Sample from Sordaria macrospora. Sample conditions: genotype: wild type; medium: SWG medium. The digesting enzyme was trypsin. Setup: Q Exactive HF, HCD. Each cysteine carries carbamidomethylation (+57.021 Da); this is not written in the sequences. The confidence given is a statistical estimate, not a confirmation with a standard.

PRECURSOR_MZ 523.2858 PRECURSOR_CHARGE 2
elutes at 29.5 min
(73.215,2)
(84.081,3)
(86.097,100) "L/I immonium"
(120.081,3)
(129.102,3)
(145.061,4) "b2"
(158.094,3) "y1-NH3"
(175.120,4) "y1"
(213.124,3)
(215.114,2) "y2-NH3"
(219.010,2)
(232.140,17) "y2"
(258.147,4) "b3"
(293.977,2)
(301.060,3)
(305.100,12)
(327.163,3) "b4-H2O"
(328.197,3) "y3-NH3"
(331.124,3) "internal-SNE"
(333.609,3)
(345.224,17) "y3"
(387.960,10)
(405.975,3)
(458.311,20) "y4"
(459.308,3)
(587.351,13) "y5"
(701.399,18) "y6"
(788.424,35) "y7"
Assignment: SGLSNEILGR
Estimated confidence: firm, 99%
PTMs: none | Formula: C43H76N14O16 | Calculated mass: 1044.5564 Da | Matched intensity: 82%